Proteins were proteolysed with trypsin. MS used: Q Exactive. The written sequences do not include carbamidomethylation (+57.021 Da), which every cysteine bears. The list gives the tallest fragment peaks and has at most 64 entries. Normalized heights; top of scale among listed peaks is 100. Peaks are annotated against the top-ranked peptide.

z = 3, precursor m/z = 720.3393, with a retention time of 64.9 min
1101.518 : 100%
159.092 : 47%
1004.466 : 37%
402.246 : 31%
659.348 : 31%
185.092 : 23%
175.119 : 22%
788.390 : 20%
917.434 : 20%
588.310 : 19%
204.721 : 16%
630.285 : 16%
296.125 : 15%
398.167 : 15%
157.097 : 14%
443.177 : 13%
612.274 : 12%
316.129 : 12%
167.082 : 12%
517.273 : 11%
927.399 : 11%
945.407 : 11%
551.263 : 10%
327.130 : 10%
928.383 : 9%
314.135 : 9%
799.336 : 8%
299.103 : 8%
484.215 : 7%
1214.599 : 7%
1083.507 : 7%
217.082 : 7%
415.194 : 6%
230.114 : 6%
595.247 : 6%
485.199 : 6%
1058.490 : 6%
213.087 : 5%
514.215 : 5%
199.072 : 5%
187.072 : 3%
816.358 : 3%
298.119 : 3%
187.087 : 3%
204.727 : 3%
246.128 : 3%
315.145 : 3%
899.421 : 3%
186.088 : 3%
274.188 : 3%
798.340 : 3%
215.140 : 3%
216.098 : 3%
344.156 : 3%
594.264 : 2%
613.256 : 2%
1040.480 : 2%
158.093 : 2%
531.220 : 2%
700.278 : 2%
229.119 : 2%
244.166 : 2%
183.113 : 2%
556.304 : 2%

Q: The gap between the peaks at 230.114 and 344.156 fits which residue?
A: The gap amounts to 114.042; the matching residue is asparagine (N) at residue mass 114.043.

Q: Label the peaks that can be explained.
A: 157.097 -> internal PS-CO; 158.093 -> y1-NH3; 159.092 -> imm. W; 167.082 -> internal PS-H2O; 175.119 -> y1; 185.092 -> internal PS; 186.088 -> internal NA; 187.072 -> internal AD; 199.072 -> internal SE-H2O; 213.087 -> b2-NH3; 216.098 -> internal TN; 217.082 -> internal SE; 230.114 -> b2; 274.188 -> y2; 296.125 -> internal PSE-H2O; 298.119 -> internal WE-H2O; 314.135 -> internal PSE; 315.145 -> internal QW; 316.129 -> internal WE; 327.130 -> b3-NH3; 344.156 -> b3; 398.167 -> b4-NH3; 402.246 -> y3; 415.194 -> b4; 443.177 -> internal PSEE; 484.215 -> b5-H2O; 485.199 -> b5-NH3; 514.215 -> internal PSEEA; 517.273 -> y4; 531.220 -> internal SQWE; 551.263 -> y10^2+; 588.310 -> y5; 612.274 -> b6-H2O; 613.256 -> b6-NH3; 630.285 -> b6; 659.348 -> y6; 788.390 -> y7; 799.336 -> b7-NH3; 816.358 -> b7; 899.421 -> y8-H2O; 917.434 -> y8; 927.399 -> b8-H2O; 928.383 -> b8-NH3; 945.407 -> b8; 1004.466 -> y9; 1040.480 -> b9-H2O; 1058.490 -> b9; 1083.507 -> y10-H2O; 1101.518 -> y10; 1214.599 -> y11

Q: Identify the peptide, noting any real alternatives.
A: QTNASQWEIPSEEAADQVR
Confidence: 99%

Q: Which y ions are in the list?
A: y1, y2, y3, y4, y5, y6, y7, y8, y9, y10 and y11.

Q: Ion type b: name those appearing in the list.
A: b2, b3, b4, b6, b7, b8 and b9.

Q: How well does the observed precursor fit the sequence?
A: From the calculated m/z, 720.3382, an error of +1.6 ppm follows.